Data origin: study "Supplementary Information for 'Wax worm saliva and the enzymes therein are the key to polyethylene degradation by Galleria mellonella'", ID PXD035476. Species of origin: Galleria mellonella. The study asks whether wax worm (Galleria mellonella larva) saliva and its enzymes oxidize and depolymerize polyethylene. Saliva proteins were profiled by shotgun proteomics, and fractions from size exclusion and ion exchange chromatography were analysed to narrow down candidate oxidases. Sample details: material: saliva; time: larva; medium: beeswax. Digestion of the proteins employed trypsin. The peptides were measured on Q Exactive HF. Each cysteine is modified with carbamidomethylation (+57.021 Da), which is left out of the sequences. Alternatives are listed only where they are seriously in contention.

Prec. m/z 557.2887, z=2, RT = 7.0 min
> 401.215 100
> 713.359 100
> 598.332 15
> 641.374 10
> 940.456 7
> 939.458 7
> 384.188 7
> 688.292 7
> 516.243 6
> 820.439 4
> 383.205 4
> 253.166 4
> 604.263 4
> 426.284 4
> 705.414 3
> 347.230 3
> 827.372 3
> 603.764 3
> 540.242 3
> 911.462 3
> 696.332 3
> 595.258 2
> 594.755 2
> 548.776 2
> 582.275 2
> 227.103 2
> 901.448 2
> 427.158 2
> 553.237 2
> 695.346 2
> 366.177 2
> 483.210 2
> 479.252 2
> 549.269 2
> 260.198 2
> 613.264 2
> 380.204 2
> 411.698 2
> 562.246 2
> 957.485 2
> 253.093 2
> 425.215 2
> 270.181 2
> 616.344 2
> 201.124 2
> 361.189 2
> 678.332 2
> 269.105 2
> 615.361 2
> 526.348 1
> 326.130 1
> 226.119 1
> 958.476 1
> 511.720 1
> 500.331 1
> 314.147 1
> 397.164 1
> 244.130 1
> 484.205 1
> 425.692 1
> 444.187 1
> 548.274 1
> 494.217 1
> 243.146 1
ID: GVLRGDDPER
Posterior probability: 99%
Close rivals: -
Modified residues: none; Elemental formula: C45H76N16O17; Share of listed intensity explained: 74%; Bonds covered: 6 of 9; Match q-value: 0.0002; Protein match: Apolipophorin isoform X1 (LOC113521068, A0A6J1X726); Position in protein: 1003-1012; Protein's organism: Galleria mellonella; Measured neutral mass: 1112.563 Da
Peak assignments:
mz,ion
227.103,int. PE
270.181,b3+
383.205,y3-H2O+
384.188,y3-NH3+
401.215,y3+
426.284,b4+
444.187,int. RGDD
516.243,y4+
548.776,precursor-NH3++
598.332,b6+
613.264,y5-H2O+
688.292,y6+
695.346,b7-H2O+
696.332,b7-NH3+
713.359,b7+
827.372,y7-NH3+
911.462,a9+
939.458,b9+
940.456,y8-NH3+
957.485,y8+